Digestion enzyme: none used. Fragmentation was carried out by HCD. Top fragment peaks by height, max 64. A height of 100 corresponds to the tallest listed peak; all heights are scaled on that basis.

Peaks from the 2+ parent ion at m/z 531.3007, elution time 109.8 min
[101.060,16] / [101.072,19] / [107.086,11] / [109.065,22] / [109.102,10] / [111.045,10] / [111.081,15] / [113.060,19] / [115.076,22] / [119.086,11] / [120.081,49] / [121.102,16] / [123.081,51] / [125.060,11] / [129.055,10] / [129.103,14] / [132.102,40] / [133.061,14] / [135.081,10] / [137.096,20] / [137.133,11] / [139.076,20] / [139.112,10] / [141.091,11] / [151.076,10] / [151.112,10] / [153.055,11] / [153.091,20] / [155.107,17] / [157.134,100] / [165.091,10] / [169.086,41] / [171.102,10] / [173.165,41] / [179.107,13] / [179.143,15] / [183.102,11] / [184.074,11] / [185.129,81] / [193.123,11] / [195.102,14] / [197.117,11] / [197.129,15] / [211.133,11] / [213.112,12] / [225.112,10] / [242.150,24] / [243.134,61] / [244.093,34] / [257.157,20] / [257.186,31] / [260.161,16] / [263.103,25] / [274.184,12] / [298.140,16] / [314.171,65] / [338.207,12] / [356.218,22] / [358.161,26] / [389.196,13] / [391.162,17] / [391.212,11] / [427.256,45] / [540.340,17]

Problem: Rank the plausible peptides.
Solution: ALELLFDQL, probability 99%

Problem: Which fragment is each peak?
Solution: immonium Q = 101.07 | immonium F = 120.08 | y1 = 132.10 | a2 = 157.13 | b2 = 185.13 | y2-H2O = 242.15 | y2-NH3 = 243.13 | y2 = 260.16 | b3 = 314.17 | internal-LEL-H2O = 338.21 | internal-LEL = 356.22 | y3-NH3 = 358.16 | internal-FDQ = 391.16 | b4 = 427.26 | b5 = 540.34

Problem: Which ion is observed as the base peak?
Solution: m/z 157.134 is labelled a2, which refers to the first 2 residues (AL), charge 1+, minus CO.